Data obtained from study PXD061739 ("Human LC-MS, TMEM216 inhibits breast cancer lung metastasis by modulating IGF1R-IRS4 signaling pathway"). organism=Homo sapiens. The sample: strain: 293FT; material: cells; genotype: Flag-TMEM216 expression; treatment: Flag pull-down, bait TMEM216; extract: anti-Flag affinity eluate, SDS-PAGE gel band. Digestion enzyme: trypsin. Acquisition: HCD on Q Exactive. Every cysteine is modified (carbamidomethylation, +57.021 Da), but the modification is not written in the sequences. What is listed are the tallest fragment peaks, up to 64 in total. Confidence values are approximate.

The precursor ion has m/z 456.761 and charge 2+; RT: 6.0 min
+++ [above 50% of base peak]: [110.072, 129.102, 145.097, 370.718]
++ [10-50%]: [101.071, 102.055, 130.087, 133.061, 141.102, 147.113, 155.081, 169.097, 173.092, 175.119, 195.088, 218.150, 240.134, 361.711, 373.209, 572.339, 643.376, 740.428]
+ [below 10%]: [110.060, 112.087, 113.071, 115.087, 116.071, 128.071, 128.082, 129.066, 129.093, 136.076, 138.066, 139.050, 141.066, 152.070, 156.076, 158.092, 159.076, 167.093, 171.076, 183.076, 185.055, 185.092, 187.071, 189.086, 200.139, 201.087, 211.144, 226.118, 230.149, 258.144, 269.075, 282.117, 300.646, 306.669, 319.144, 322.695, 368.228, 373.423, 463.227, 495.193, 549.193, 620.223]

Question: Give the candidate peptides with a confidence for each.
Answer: TAPAAKPEK, confident, 99%

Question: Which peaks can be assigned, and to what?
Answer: 102.055 (immonium E), 129.102 (y1-H2O), 130.087 (y1-NH3), 141.102 (int AP-CO), 145.097 (a2), 147.113 (y1), 155.081 (b2-H2O), 169.097 (int AP), 173.092 (b2), 200.139 (int AK), 240.134 (int APA), 258.144 (y2-H2O), 361.711 (y7-H2O^2), 368.228 (int PAAK), 370.718 (y7^2), 373.209 (y3), 572.339 (y5), 643.376 (y6), 740.428 (y7)

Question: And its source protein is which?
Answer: Tuberin (TSC2, P49815), residues 1160 to 1168.